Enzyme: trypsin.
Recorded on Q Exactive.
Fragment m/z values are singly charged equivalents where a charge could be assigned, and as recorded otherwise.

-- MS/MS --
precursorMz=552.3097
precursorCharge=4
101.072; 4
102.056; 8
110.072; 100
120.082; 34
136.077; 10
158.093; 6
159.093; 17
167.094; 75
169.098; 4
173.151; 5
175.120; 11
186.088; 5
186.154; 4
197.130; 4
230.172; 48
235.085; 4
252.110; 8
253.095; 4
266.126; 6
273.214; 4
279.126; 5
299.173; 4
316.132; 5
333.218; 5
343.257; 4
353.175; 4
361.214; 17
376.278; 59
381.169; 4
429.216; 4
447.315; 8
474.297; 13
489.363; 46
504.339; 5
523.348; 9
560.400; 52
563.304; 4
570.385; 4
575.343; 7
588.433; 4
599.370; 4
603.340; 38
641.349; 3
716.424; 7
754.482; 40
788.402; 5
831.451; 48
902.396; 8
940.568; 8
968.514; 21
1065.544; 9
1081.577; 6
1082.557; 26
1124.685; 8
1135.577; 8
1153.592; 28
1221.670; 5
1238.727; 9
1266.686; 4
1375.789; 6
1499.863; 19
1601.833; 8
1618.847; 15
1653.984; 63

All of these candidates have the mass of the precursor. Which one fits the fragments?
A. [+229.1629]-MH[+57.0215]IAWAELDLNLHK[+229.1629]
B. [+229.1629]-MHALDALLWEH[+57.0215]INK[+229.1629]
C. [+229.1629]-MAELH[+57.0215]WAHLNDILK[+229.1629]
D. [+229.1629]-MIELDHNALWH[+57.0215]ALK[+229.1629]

Answer: D

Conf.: 0.90
Peak assignments: 376.28: y1, 489.36: y2, 560.40: y3, 754.48: y4, 940.57: y5, 1124.69: y7, 1238.73: y8, 1375.79: y9, 361.21: b1, 474.30: b2, 603.34: b3, 716.42: b4, 831.45: b5, 968.51: b6, 1082.56: b7, 1153.59: b8, 1266.69: b9, 1135.58: b8-H2O, 333.22: a1, 575.34: a3, 158.09: internal-NA-CO, 186.09: internal-NA, 252.11: internal-HN, 253.10: internal-DH, 266.13: internal-H[+57.0215]A, 299.17: internal-NAL, 353.18: internal-WH[+57.0215]-CO, 381.17: internal-WH[+57.0215], 102.06: imm E, 110.07: imm H, 159.09: imm W, 230.17: tag ion